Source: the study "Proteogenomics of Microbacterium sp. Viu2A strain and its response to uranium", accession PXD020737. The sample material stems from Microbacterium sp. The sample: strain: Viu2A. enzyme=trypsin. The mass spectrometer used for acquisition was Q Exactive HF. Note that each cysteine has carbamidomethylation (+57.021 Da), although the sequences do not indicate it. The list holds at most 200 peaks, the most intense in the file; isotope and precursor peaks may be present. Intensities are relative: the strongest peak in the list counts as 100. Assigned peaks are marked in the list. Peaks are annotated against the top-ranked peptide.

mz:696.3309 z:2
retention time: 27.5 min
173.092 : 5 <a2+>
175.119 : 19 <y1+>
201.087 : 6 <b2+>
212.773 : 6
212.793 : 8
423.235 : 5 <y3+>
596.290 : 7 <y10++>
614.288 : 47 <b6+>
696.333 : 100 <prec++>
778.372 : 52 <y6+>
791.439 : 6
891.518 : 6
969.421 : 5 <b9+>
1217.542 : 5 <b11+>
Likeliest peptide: AEAARDPEEFTR
Assignment confidence: highly likely
Close rivals: none found
Modified residues: none | Formula: C58H90N18O22 | Monoisotopic mass: 1390.6477 Da | Precursor error: -0.3 ppm | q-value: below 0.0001 | Protein match: Urocanate hydratase (hutU, A0AAJ6ANV2) | Location: 285-296 | Order not shown by the fragments: A1-E2, A3-D6, P7-E9, F10-T11